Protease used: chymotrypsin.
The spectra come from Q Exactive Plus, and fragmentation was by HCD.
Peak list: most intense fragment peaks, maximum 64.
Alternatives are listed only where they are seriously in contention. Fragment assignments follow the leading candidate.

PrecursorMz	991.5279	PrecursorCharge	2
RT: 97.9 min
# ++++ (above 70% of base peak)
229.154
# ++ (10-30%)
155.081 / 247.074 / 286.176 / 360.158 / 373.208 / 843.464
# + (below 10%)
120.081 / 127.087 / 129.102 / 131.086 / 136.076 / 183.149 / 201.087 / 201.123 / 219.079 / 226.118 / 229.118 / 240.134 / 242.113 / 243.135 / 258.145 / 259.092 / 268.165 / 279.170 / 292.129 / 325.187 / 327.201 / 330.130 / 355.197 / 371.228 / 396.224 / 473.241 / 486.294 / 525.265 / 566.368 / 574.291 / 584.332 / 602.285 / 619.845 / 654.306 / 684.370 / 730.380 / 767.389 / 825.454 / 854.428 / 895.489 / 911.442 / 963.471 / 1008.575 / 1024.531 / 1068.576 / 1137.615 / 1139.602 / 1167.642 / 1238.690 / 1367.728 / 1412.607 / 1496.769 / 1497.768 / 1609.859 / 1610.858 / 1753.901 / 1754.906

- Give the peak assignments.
  229.154 -> y2 +PL, 286.176 -> y3 +G, 373.208 -> y4 +S, 486.294 -> y5 +I, 1139.602 -> y11, 247.074 -> b2 +DM, 360.158 -> b3 +L, 473.241 -> b4 +L, 602.285 -> b5 +E, 730.380 -> b6 +K, 843.464 -> b7 +L, 1068.576 -> b9 +PQ, 1167.642 -> b10 +V, 584.332 -> b10++, 1238.690 -> b11 +A, 619.845 -> b11++, 1367.728 -> b12 +E, 684.370 -> b12++, 1496.769 -> b13 +E, 1609.859 -> b14 +I, 1753.901 -> b16 +SG, 268.165 -> y3-H2O, 355.197 -> y4-H2O, 1024.531 -> y10-H2O, 825.454 -> b7-H2O, 219.079 -> a2, 574.291 -> a5, 127.087 -> int(GP-CO), 155.081 -> int(GP), 201.087 -> int(AE), 201.123 -> int(IS), 226.118 -> int(PQ), 240.134 -> int(EK-H2O), 242.113 -> int(SGP), 243.135 -> int(LE), 258.145 -> int(EK), 259.092 -> int(EE), 325.187 -> int(PQV), 330.130 -> int(AEE), 371.228 -> int(LEK), 396.224 -> int(PQVA), 525.265 -> int(PQVAE), 654.306 -> int(PQVAEE), 1497.768 -> b13 isotope, 1610.858 -> b14 isotope, 1754.906 -> b16 isotope

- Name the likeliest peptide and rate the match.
  DMLLEKLPQVAEEISGPL
Est. probability: 0.99
Runners-up: -

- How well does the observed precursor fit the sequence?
  Compared with the calculated m/z (991.5294), the error amounts to -1.5 ppm.

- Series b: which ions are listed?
  b2, b3, b4, b5, b6, b7, b9, b10, b11, b12, b13, b14 and b16.